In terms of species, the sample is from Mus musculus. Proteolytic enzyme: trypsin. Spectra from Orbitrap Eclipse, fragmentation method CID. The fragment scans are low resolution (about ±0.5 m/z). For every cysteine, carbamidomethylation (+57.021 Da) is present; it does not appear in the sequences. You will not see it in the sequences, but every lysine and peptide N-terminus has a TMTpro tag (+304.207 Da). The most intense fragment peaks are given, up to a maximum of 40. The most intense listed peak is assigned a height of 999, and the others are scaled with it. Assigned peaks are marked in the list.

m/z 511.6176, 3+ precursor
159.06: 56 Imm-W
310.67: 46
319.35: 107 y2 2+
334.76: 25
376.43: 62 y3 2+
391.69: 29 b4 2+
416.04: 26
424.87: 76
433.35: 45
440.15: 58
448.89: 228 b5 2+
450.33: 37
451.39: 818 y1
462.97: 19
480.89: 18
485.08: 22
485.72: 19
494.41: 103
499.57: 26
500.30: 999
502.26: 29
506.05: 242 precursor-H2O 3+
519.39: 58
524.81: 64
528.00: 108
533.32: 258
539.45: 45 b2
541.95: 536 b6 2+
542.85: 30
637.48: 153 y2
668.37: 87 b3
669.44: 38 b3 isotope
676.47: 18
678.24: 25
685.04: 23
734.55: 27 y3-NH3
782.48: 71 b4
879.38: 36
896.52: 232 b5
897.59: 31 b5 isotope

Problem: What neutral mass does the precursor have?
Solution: The expression (m/z − 1.00728) × 3 evaluates to 1531.831 Da.

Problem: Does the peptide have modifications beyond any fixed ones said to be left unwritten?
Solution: Negative.

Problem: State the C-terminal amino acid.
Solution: K, that is, lysine.

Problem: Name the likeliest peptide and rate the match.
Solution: SFENNWK
Match probability: 0.99

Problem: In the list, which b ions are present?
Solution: b2, b3, b4, b5 and b6.